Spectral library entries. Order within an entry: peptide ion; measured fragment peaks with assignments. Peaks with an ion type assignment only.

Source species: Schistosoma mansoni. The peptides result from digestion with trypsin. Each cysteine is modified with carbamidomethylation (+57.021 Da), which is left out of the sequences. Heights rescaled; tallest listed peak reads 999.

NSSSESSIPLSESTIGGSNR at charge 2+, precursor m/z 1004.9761
171.112 16 int. IG
173.128 14 int. SI-28
175.119 60 y1
183.149 16 int. IP-28
199.071 27 int. SE-18
201.123 23 int. SI
202.082 49 b2
211.144 14 int. IP
217.082 31 int. SE
271.102 17 b3-18
286.103 26 int. SSE-18
304.113 18 int. SSE
358.133 27 b4-18
490.237 63 y5
603.319 21 y6
791.403 63 y8
1007.477 55 y10
1120.555 15 y11
1199.601 33 y12-18
1200.588 81 y12-17
1217.609 999 y12
1330.682 28 y13
1417.716 59 y14
1504.752 64 y15
How sure: 0.99